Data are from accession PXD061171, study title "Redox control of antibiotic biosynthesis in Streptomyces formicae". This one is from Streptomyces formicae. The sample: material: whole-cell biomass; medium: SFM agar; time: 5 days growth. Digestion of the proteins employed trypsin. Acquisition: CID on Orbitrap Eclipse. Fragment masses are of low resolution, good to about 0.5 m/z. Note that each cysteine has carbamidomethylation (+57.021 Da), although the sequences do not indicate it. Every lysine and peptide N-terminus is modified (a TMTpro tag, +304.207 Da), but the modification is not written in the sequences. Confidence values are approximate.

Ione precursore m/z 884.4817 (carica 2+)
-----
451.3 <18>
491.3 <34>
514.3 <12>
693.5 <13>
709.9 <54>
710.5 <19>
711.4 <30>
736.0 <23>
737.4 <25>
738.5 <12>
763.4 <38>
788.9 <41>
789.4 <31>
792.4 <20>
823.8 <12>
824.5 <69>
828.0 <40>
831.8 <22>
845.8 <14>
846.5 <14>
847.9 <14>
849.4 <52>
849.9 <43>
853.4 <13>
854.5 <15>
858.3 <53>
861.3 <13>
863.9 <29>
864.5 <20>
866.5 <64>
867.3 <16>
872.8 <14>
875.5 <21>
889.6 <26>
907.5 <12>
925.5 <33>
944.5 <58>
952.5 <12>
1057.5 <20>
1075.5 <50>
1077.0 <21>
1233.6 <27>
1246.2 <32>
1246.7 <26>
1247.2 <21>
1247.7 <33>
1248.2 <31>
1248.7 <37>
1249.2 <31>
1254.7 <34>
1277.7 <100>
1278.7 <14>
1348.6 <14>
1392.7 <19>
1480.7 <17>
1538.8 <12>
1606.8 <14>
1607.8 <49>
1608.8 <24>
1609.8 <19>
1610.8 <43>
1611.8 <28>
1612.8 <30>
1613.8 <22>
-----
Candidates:
- ADGYLPYGLPELR | secure, 99%
Molecular formula: C76[13C]7H127N17[15N]2O23
Mass error: -2.2 ppm
Intensity explained: 24%
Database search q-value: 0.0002
Source protein: Transcriptional regulator, GntR family domain / Aspartate aminotransferase (KY5_0243, A0A291Q0K4)
Protein's organism: Streptomyces formicae
Residues the ladder does not order: G3-Y4, P6-L9, P10-E11, L12-R13
Fragment annotation:
| m/z | ion |
|---|---|
| 491.3 | b2+ |
| 514.3 | y4+ |
| 693.5 | b4-H2O+ |
| 711.4 | b4+ |
| 824.5 | b5+ |
| 875.5 | precursor-H2O++ |
| 944.5 | y8+ |
| 1057.5 | y9+ |
| 1254.7 | b9+ |
| 1277.7 | y11+ |
| 1278.7 | y11+ iso1 |
| 1392.7 | y12+ |
| 1480.7 | b11+ |